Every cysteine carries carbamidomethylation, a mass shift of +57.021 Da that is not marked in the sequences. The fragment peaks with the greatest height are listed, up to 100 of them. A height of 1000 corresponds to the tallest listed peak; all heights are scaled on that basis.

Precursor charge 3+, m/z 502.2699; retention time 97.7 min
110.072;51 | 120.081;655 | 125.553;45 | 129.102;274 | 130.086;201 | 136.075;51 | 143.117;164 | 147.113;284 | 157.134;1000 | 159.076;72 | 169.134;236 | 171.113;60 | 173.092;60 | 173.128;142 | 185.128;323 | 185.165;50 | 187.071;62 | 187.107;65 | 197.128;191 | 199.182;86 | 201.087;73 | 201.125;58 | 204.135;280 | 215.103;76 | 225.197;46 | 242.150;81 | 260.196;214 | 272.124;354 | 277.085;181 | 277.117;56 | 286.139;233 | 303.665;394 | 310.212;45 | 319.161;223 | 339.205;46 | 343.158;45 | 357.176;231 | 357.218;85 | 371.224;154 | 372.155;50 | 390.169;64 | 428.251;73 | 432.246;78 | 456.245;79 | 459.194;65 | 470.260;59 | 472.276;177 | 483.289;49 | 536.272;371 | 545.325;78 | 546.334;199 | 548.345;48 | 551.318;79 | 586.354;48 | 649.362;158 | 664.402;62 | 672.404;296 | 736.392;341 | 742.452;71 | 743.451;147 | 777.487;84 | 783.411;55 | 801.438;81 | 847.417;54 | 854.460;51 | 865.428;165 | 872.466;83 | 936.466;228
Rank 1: AIVDGLAESIM(+15.99)ELK
Confidence in the match: confident, 99%
Modifications: oxidation on M11 | Calculated mass: 1503.7854 Da | Mass error: +1.6 ppm | Explained intensity: 51% | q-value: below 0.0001 | Protein: SPFH domain-containing protein (IGS65_006640, A0AAX1K0Y4) | Organism: Streptococcus mutans
Labelled peaks: 147.113 is y1 | 260.196 is y2 | 536.272 is y4 | 649.362 is y5 | 736.392 is y6 | 865.428 is y7 | 936.466 is y8 | 185.128 is b2 | 456.245 is b5 | 129.102 is y1-H2O | 130.086 is y1-NH3 | 371.224 is y3-H2O | 472.276 is y4-CH4SO | 801.438 is y7-CH4SO | 847.417 is y7-H2O | 872.466 is y8-CH4SO | 551.318 is b6-H2O | 157.134 is a2 | 428.251 is a5 | 242.150 is int(GLA) | 272.124 is int(VDG) | 286.139 is int(DGL) | 357.176 is int(DGLA) | 390.169 is int(IM(+15.99)E)

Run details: The specimen is from Streptococcus mutans serotype C. Sample details: material: cytoplasmic membrane; medium: Terleckyj defined medium; genotype: wild type. Proteins were cut into peptides with trypsin. MS instrument: Q Exactive HF.